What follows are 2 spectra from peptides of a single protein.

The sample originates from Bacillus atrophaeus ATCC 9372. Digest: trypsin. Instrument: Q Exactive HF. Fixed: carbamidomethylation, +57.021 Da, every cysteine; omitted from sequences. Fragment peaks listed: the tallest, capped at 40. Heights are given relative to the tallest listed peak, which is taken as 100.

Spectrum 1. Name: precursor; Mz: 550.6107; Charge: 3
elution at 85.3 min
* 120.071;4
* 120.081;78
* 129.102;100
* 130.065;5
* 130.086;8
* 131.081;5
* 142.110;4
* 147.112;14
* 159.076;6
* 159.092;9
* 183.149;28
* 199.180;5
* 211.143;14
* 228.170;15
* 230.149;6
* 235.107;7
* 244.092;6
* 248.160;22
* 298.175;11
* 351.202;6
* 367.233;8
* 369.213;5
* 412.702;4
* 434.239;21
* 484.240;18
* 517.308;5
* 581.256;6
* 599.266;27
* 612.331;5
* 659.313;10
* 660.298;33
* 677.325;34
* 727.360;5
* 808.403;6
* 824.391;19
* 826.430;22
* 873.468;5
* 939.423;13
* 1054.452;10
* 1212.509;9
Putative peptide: VKPLSADDFQDWTK [confident, 99%]
Fragment ions:
* 120.071;4 <?>
* 120.081;78 <Imm-F>
* 129.102;100 <y(1)-H2O>
* 130.065;5 <?>
* 130.086;8 <y(1)-NH3>
* 131.081;5 <internal-SA-CO>
* 142.110;4 <?>
* 147.112;14 <y(1)>
* 159.076;6 <internal-SA>
* 159.092;9 <Imm-W>
* 183.149;28 <?>
* 199.180;5 <?>
* 211.143;14 <b(2)-NH3>
* 228.170;15 <b(2)>
* 230.149;6 <y(2)-H2O>
* 235.107;7 <?>
* 244.092;6 <internal-QD>
* 248.160;22 <y(2)>
* 298.175;11 <internal-PLS>
* 351.202;6 <?>
* 367.233;8 <?>
* 369.213;5 <internal-PLSA>
* 412.702;4 <y(6) 2+>
* 434.239;21 <y(3)>
* 484.240;18 <internal-PLSAD>
* 517.308;5 <?>
* 581.256;6 <?>
* 599.266;27 <internal-PLSADD>
* 612.331;5 <?>
* 659.313;10 <y(5)-H2O>
* 660.298;33 <y(5)-NH3>
* 677.325;34 <y(5)>
* 727.360;5 <?>
* 808.403;6 <?>
* 824.391;19 <y(6)>
* 826.430;22 <b(8)>
* 873.468;5 <?>
* 939.423;13 <y(7)>
* 1054.452;10 <y(8)>
* 1212.509;9 <y(10)>

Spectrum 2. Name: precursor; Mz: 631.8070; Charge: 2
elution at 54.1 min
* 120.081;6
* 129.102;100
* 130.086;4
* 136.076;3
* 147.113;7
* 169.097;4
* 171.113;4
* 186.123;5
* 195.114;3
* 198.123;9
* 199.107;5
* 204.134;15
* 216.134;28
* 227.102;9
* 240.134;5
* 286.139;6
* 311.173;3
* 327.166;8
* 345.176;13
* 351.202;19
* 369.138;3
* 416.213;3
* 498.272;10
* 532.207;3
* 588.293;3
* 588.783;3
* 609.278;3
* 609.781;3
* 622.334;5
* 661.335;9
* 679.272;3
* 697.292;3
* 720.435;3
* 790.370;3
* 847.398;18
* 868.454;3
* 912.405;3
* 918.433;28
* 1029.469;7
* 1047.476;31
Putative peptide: SKEAGEYFFGK [confident, 99%]
Fragment ions:
* 120.081;6 <Imm-F>
* 129.102;100 <y(1)-H2O>
* 130.086;4 <y(1)-NH3>
* 136.076;3 <Imm-Y>
* 147.113;7 <y(1)>
* 169.097;4 <?>
* 171.113;4 <?>
* 186.123;5 <y(2)-H2O>
* 195.114;3 <?>
* 198.123;9 <b(2)-H2O>
* 199.107;5 <b(2)-NH3>
* 204.134;15 <y(2)>
* 216.134;28 <b(2)>
* 227.102;9 <?>
* 240.134;5 <?>
* 286.139;6 <?>
* 311.173;3 <?>
* 327.166;8 <b(3)-H2O>
* 345.176;13 <b(3)>
* 351.202;19 <y(3)>
* 369.138;3 <?>
* 416.213;3 <b(4)>
* 498.272;10 <y(4)>
* 532.207;3 <?>
* 588.293;3 <y(10) 2+>
* 588.783;3 <?>
* 609.278;3 <?>
* 609.781;3 <?>
* 622.334;5 <?>
* 661.335;9 <y(5)>
* 679.272;3 <?>
* 697.292;3 <?>
* 720.435;3 <?>
* 790.370;3 <y(6)>
* 847.398;18 <y(7)>
* 868.454;3 <?>
* 912.405;3 <b(8)>
* 918.433;28 <y(8)>
* 1029.469;7 <y(9)-H2O>
* 1047.476;31 <y(9)>

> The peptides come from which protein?
Cytochrome c oxidase subunit 2 (BATR1942_05220, A0ABM5LVZ4).

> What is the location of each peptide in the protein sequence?
SKEAGEYFFGK (206-216), VKPLSADDFQDWTK (232-245).

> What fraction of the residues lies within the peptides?
Sequence coverage: 25/356 residues, 7%.